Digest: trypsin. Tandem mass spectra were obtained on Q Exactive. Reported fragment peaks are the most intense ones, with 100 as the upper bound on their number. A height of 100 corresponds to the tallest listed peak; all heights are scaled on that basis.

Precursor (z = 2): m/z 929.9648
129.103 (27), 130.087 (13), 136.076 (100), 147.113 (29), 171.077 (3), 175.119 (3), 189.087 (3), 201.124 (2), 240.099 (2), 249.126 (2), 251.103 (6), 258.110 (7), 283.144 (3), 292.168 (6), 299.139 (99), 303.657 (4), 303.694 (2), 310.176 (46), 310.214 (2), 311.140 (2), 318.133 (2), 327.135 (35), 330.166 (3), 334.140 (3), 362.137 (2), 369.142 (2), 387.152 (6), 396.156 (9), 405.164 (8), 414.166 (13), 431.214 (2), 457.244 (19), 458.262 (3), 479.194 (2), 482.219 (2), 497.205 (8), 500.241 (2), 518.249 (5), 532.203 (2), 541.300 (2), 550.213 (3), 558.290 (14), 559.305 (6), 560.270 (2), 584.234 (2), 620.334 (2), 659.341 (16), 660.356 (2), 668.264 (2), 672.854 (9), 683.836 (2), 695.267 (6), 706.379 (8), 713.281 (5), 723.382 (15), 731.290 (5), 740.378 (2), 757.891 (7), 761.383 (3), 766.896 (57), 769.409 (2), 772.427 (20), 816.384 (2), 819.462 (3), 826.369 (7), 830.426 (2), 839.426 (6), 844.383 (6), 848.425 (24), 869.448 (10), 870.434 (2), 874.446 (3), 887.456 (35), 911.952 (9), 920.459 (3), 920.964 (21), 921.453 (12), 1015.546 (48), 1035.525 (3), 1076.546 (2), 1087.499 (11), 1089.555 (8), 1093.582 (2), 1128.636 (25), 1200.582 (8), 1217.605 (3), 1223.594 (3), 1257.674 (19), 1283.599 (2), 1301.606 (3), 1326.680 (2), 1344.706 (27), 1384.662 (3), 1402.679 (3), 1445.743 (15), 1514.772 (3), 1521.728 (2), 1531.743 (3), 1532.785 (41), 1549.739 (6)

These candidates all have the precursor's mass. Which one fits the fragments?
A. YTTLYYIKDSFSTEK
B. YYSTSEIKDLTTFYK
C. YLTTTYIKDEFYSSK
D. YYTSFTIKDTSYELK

YYSTSEIKDLTTFYK, option B. Matching b and y ions: 3 for A, 25 for B, 2 for C and 9 for D.

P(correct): 0.99
Assigned peaks: y1 +K 147.113, y2 +Y 310.176, y3 +F 457.244, y4 +T 558.290, y5 +T 659.341, y6 +L 772.427, y7 +D 887.456, y8 +K 1015.546, y9 +I 1128.636, y10 +E 1257.674, y11 +S 1344.706, y11++ 672.854, y12 +T 1445.743, y12++ 723.382, y13 +S 1532.785, y13++ 766.896, y14++ +Y 848.425, b2 +YY 327.135, b3 +S 414.166, b6 +TSE 731.290, b7 +I 844.383, b9 +KD 1087.499, b10 +L 1200.582, b12 +TT 1402.679, b13 +F 1549.739, y1-H2O 129.103, y1-NH3 130.087, y2-H2O 292.168, y7-H2O 869.448, y7-NH3 870.434, y10-H2O++ 620.334, y11-H2O 1326.680, y13-H2O 1514.772, y13-H2O++ 757.891, y14-H2O++ 839.426, b3-H2O 396.156, b4-H2O 497.205, b5-H2O 584.234, b6-H2O 713.281, b7-H2O 826.369, b12-H2O 1384.662, b13-H2O 1531.743, a2 299.139, a7 816.384, parent-H2O++ 920.964, parent-NH3++ 921.453, internal ST-H2O 171.077, internal ST 189.087, internal TF 249.126, internal YS 251.103, internal FY-CO 283.144, internal FY 311.140, internal SEI 330.166, internal STSE 405.164, internal TSEI 431.214, internal SEIK 458.262, Imm-Y 136.076